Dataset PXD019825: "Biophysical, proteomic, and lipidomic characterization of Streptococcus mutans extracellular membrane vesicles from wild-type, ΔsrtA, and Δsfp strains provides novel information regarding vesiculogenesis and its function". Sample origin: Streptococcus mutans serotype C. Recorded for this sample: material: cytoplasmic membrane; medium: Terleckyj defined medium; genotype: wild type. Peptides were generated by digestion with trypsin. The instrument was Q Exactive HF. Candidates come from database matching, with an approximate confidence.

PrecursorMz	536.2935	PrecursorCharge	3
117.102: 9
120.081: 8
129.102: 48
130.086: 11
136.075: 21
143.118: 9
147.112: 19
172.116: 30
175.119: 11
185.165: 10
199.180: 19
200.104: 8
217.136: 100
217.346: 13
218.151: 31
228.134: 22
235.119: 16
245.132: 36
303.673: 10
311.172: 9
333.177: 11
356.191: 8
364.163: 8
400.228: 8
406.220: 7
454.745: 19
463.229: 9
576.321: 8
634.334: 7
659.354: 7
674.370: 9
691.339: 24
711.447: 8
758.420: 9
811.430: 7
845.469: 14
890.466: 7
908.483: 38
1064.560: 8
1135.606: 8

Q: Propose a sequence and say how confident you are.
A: MLVQAGVPHEVLN[Deamidated]AK
Conf.: confident
Other candidates: none in contention

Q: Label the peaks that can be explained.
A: a2 217.136, y1-H2O 129.102, y8 908.483, b2 245.132, y2 218.151, int. PHEVLN[Deamidated] 691.339, int. VQ 228.134, y1 147.112, y8^2 454.745, int. PH 235.119, y3 333.177, y1-NH3 130.086, int. VPHE 463.229, y6 674.370, y10 1064.560, int. PHE 364.163, y11 1135.606, int. QA 200.104, int. VQAG 356.191, y8-H2O 890.466, y7^2 406.220, y7 811.430

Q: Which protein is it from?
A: Protein translocase subunit SecA (secA, Q8DSF0), residues 449 to 463.